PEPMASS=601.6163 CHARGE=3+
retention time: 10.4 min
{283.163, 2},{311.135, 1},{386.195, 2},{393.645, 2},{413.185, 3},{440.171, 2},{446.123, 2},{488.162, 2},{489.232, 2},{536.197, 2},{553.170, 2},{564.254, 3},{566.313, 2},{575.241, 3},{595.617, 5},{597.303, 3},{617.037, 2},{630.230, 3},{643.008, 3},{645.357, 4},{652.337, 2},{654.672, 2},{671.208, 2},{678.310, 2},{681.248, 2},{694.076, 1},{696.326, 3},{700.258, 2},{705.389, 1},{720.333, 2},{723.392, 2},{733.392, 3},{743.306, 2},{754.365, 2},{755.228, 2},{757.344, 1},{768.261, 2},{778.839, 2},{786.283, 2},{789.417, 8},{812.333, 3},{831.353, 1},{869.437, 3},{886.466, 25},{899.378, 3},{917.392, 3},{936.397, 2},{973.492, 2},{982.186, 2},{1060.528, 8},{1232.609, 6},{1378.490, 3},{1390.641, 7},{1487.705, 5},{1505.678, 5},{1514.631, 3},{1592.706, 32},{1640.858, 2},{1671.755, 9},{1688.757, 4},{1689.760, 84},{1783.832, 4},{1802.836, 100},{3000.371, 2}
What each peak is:
m/z 645.357: y6
m/z 789.417: y8 +GS
m/z 886.466: y9 +P
m/z 973.492: y10 +S
m/z 1060.528: y11 +S
m/z 1390.641: y15
m/z 1505.678: y16 +D
m/z 1592.706: y17 +S
m/z 1689.760: y18 +P
m/z 743.306: b8
m/z 917.392: b10 +SS
m/z 869.437: y9-NH3
m/z 1671.755: y18-H2O
m/z 812.333: b9-H2O
m/z 899.378: b10-H2O
m/z 595.617: prec-H2O+++
m/z 1802.836: prec
Proposed peptide: LPSDGTGDSSPGSGKRTPS [confident]
Monoisotopic mass: 1801.8442 Da | Mass error: -9.5 ppm | Explained intensity: 73% | Bond coverage: 9 of 18 | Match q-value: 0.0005 | Protein match: GPRIN family member 3 (Gprin3, A0ABK0LZG4) | Protein's organism: Rattus norvegicus | Residues the ladder does not order: G5-D8, G12-S13, G14-S19

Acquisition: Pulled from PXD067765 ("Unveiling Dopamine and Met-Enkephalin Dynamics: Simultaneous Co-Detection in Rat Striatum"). Organism of origin: Rattus norvegicus. Sample conditions: material: striatal slice releasate; extract: C18 microbead capture. Keep in mind that nobody digested this sample with a protease before measuring it. Instrument of acquisition: timsTOF Pro 2.